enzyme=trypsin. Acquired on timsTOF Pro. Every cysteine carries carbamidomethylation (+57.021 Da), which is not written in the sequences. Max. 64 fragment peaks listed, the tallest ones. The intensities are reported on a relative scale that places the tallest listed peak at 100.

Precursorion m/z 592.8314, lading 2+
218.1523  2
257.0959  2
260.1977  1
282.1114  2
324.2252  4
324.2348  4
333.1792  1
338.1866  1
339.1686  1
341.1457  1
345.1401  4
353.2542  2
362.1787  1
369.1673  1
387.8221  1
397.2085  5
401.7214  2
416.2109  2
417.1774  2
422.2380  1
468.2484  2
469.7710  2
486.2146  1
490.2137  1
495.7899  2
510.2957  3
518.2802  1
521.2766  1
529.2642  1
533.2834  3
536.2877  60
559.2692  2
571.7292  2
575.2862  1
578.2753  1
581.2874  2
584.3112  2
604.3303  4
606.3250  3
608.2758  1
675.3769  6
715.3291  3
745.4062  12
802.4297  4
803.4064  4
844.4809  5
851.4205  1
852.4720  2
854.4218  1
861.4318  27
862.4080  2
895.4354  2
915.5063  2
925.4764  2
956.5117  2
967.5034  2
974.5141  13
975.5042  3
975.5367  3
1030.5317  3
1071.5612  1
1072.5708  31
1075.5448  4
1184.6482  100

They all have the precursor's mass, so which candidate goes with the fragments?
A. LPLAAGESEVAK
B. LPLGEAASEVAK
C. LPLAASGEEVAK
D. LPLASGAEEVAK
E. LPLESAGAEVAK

Best fit: B

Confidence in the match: 0.99
Peak annotations: {"218.1523": "y2", "533.2834": "y5", "604.3303": "y6", "675.3769": "y7", "338.1866": "y7^2+", "861.4318": "y9", "974.5141": "y10", "1071.5612": "y11", "536.2877": "y11^2+", "324.2252": "b3", "510.2957": "b5", "967.5034": "b10", "956.5117": "y10-18", "584.3112": "precursor-17^2+", "1184.6482": "precursor", "397.2085": "PLGE internal", "468.2484": "PLGEA internal"}